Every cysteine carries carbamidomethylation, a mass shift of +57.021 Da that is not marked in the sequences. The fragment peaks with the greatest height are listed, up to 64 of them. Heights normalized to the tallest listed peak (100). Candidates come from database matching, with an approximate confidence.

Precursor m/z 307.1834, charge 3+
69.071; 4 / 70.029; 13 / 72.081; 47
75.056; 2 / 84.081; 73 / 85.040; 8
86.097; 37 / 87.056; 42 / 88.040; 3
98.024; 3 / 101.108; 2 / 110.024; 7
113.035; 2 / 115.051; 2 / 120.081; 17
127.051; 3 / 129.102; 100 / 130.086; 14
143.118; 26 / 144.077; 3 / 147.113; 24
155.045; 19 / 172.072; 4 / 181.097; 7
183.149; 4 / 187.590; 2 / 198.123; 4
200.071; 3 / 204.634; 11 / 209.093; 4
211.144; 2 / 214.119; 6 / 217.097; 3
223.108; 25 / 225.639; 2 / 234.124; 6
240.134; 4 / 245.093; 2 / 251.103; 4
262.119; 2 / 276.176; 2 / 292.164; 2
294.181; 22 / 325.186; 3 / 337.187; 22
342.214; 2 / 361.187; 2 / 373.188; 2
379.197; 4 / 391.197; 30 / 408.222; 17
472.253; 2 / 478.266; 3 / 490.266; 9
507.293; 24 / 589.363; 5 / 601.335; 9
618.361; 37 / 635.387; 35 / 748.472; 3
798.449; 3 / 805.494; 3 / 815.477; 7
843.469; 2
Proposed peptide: NGIKVNFK
Est. probability: 0.99
Elemental formula: C42H70N12O11 | Error: -0.4 ppm | Share of listed intensity explained: 73% | Cleavages seen: 7 of 7 | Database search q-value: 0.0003 | Measured neutral mass: 918.528 Da
Peak identities:
69.071; 4 "?" / 70.029; 13 "?" / 72.081; 47 "imm. V"
75.056; 2 "?" / 84.081; 73 "imm. K-NH3" / 85.040; 8 "?"
86.097; 37 "imm. L/I" / 87.056; 42 "a1" / 88.040; 3 "?"
98.024; 3 "?" / 101.108; 2 "imm. K" / 110.024; 7 "?"
113.035; 2 "?" / 115.051; 2 "?" / 120.081; 17 "imm. F"
127.051; 3 "?" / 129.102; 100 "y1-H2O" / 130.086; 14 "y1-NH3"
143.118; 26 "?" / 144.077; 3 "a2" / 147.113; 24 "y1"
155.045; 19 "b2-NH3" / 172.072; 4 "b2" / 181.097; 7 "?"
183.149; 4 "?" / 187.590; 2 "?" / 198.123; 4 "b4-H2O++"
200.071; 3 "?" / 204.634; 11 "?" / 209.093; 4 "?"
211.144; 2 "?" / 214.119; 6 "int VN" / 217.097; 3 "?"
223.108; 25 "?" / 225.639; 2 "?" / 234.124; 6 "int NF-CO"
240.134; 4 "?" / 245.093; 2 "?" / 251.103; 4 "?"
262.119; 2 "int NF" / 276.176; 2 "?" / 292.164; 2 "?"
294.181; 22 "y2" / 325.186; 3 "?" / 337.187; 22 "?"
342.214; 2 "int KVN" / 361.187; 2 "int VNF" / 373.188; 2 "?"
379.197; 4 "?" / 391.197; 30 "y3-NH3" / 408.222; 17 "y3"
472.253; 2 "?" / 478.266; 3 "?" / 490.266; 9 "y4-NH3"
507.293; 24 "y4" / 589.363; 5 "?" / 601.335; 9 "?"
618.361; 37 "y5-NH3" / 635.387; 35 "y5" / 748.472; 3 "y6"
798.449; 3 "?" / 805.494; 3 "y7" / 815.477; 7 "?"
843.469; 2 "?"

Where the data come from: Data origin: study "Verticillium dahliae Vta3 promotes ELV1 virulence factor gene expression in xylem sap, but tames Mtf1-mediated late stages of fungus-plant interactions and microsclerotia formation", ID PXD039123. Sample species: Verticillium dahliae JR2. Mycelium grown 5 days in potato dextrose medium; protein extraction, GFP-Trap agarose pull-down, chloroform-methanol extraction, trypsin digest with RapiGest, StageTip cleanup; nanoLC-MS/MS on Q Exactive HF (HCD), MaxQuant/Perseus label-free analysis. Recorded for this sample: strain: JR2; material: mycelium; medium: potato dextrose medium; time: 5 days growth; extract: GFP-Trap pull-down eluate. The digesting enzyme was trypsin. Measurements were performed with Q Exactive HF as the instrument. Note that fragments of known charge are reported as if singly charged.